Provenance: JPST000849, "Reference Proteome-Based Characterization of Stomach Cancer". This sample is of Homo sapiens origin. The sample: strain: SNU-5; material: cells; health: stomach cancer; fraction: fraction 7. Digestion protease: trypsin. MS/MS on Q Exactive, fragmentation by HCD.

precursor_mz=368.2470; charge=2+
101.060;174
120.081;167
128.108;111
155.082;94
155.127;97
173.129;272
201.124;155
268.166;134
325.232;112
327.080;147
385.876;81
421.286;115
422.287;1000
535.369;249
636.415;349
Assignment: VTLPGLK[Label:13C(6)15N(2)] - 0.99
Chemical formula: C28[13C]6H62N6[15N]2O9
Calculated mass: 734.4782 Da
Bond coverage: 5 of 6
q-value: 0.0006
Neutral mass: 734.479 Da
Ion assignments:
101.060;174 = ?
120.081;167 = ?
128.108;111 = ?
155.082;94 = int PG
155.127;97 = y1
173.129;272 = a2
201.124;155 = b2
268.166;134 = int LPG
325.232;112 = y3
327.080;147 = ?
385.876;81 = ?
421.286;115 = ?
422.287;1000 = y4
535.369;249 = y5
636.415;349 = y6